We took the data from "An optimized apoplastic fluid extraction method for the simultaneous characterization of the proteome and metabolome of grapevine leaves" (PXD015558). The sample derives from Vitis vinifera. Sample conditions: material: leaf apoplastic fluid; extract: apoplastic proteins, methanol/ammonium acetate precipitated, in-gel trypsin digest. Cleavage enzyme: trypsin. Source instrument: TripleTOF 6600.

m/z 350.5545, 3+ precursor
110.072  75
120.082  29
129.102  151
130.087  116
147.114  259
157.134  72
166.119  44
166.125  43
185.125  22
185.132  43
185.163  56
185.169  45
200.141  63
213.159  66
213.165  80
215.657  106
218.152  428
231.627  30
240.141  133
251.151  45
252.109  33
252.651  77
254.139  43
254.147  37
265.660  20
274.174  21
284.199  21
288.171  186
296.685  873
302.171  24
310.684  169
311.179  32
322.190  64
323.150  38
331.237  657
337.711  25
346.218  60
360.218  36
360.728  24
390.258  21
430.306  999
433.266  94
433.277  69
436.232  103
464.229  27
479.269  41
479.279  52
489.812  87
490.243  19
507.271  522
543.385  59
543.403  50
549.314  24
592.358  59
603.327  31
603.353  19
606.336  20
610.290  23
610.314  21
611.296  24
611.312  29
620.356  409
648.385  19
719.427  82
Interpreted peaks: imm(H) (110.072), y1-H2O (129.102), y1-NH3 (130.087), y1 (147.114), a2 (157.134), y3(2+) (166.119), b2 (185.132), internal-LV-CO (185.163), y2-H2O (200.141), internal-LV (213.159), y4(2+) (215.657), y2 (218.152), internal-LH (251.151), internal-HN (252.109), b5(2+) (254.139), internal-ALV (284.199), b6-NH3(2+) (302.171), b6(2+) (310.684), b3 (322.190), internal-HNA (323.150), y3 (331.237), b7(2+) (360.218), y4 (430.306), y8(2+) (433.266), b4 (436.232), a5 (479.279), y9(2+) (489.812), b5-NH3 (490.243), b5 (507.271), y5 (543.385), a6 (592.358), b6-NH3 (603.327), b6 (620.356), b7 (719.427)
First choice: ALHNALVLAK (very high)
Cleavages seen: 9 of 9
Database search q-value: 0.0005
Neutral mass: 1048.642 Da
Order not fixed by the main ion series: none